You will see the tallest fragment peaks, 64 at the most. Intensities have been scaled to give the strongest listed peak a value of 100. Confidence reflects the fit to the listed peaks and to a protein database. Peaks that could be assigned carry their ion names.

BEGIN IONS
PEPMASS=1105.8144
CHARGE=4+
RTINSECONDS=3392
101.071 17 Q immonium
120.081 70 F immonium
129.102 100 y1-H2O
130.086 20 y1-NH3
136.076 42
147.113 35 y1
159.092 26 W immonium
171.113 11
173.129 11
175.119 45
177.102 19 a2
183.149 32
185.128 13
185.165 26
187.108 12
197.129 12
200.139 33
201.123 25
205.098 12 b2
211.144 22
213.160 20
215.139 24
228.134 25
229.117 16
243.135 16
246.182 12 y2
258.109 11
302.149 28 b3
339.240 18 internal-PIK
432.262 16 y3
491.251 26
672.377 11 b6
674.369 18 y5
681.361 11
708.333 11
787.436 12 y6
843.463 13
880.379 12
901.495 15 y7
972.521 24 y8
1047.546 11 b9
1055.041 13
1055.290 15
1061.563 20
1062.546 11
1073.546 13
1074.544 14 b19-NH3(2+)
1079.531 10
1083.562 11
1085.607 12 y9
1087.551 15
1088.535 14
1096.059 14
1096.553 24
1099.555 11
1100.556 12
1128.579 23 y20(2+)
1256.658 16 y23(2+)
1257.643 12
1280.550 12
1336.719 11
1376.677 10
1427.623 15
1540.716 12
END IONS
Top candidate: GFPIKEDFLEQSEQLFGAKPVSLTGKQ(+0.98)EDDLANINQWVK, probability 75% / something unlisted, probability 25%

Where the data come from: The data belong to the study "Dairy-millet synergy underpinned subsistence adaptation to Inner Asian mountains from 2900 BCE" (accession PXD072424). The biological material was derived from Homo sapiens. Sample conditions: material: dental calculus; extract: EDTA demineralization, FASP tryptic digest. Digestion: trypsin. Acquisition was done on Q Exactive HF.